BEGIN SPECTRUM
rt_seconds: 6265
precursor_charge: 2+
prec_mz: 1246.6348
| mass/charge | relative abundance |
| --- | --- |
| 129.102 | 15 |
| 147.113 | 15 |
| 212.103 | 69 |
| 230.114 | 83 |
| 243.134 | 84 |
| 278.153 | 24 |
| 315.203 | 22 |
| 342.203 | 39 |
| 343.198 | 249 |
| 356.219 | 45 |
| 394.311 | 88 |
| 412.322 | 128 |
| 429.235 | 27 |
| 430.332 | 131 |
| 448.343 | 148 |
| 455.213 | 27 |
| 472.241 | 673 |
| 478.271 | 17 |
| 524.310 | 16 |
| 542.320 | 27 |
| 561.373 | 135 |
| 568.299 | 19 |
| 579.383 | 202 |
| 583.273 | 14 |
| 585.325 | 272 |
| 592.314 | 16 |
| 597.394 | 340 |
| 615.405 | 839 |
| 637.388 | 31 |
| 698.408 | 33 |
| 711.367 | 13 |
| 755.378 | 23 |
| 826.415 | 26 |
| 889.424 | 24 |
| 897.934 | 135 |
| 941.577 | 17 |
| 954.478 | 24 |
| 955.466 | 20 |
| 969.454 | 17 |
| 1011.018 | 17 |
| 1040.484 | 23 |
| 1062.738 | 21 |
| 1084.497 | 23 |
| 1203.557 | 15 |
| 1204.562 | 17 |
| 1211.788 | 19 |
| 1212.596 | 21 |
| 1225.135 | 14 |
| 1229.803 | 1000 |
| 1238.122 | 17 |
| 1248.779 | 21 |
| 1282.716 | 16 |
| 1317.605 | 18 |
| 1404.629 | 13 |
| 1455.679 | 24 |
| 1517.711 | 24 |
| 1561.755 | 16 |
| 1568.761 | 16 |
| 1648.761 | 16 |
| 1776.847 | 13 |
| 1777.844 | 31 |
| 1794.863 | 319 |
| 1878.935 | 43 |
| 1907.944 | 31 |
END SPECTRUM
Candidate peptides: {"[Carbamyl]-SVLELIPELNEKEEAYNSLMK": 0.99}
Modified residues: carbamylation on the N-terminus | Theoretical neutral mass: 2491.2516 Da | Precursor mass error: +1.4 ppm | Share of listed intensity explained: 40%
Ion assignments:
* 129.102 = y(1)-H2O
* 147.113 = y(1)
* 212.103 = b(2)-H2O
* 230.114 = b(2)
* 278.153 = y(2)
* 315.203 = a(3)
* 342.203 = VLE internal
* 343.198 = b(3)
* 356.219 = LEL internal
* 472.241 = b(4)
* 478.271 = y(4)
* 583.273 = PELNE internal
* 585.325 = b(5)
* 592.314 = y(5)
* 698.408 = b(6)
* 711.367 = PELNEK internal
* 755.378 = y(6)
* 826.415 = y(7)
* 889.424 = y(15)-NH3^2
* 897.934 = y(15)^2
* 954.478 = y(16)^2
* 1011.018 = y(17)^2
* 1084.497 = y(9)
* 1212.596 = y(10)
* 1238.122 = p-NH3^2
* 1455.679 = y(12)
* 1568.761 = y(13)
* 1776.847 = y(15)-H2O
* 1777.844 = y(15)-NH3
* 1794.863 = y(15)
* 1907.944 = y(16)

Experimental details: Taxon: Homo sapiens. Conditions of this sample: material: bladder tissue; method: LC-MS/MS, Q Exactive HF. Peptides were produced with trypsin as the protease. The experiment used HCD for fragmentation.